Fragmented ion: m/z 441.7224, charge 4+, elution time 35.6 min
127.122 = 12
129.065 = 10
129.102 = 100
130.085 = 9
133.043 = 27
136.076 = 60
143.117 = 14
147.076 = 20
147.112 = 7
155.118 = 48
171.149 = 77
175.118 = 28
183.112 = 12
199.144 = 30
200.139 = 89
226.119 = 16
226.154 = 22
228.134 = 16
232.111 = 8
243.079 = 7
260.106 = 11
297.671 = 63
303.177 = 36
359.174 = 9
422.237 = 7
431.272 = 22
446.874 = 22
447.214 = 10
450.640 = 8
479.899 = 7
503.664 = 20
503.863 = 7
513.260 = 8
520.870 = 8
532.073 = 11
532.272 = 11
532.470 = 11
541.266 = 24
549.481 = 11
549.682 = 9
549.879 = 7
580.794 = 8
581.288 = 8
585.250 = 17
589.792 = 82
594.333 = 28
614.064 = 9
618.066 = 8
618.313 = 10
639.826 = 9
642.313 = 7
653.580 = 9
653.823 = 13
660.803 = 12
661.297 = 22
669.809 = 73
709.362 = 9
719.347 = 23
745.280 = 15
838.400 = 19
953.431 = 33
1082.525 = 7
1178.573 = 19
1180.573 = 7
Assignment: (+57.02)-AVVVC(+57.02)PKDEDYKQR (prob. 0.80)
Measured neutral mass: 1762.860 Da
Ion assignments: 175.118 [y1], 303.177 [y2], 431.272 [y3], 594.333 [y4], 297.671 [y4^2], 709.362 [y5], 838.400 [y6], 953.431 [y7], 541.266 [y8^2], 1178.573 [y9], 589.792 [y9^2], 669.809 [y10^2], 446.874 [y10^3], 719.347 [y11^2], 479.899 [y11^3], 129.065 [b1], 228.134 [b2], 660.803 [y10-H2O^2], 661.297 [y10-NH3^2], 200.139 [a2], 171.149 [internal VV-CO], 199.144 [internal VV], 226.154 [internal PK], 232.111 [internal VC(+57.02)-CO], 260.106 [internal VC(+57.02)], 359.174 [internal VVC(+57.02)], 585.250 [internal PKDED], 133.043 [Imm-C(cam)], 136.076 [Imm-Y]

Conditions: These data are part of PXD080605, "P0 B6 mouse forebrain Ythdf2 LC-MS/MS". Species of origin: Mus musculus. Recorded for this sample: strain: C57BL/6; material: forebrain; time: postnatal day 0; genotype: Mettl14 conditional knockout (Nestin-Cre); treatment: Ythdf2 antibody pull-down; extract: co-immunoprecipitation, in-gel digest. Digestion protease: trypsin. Fragmentation: HCD; instrument: Q Exactive Plus.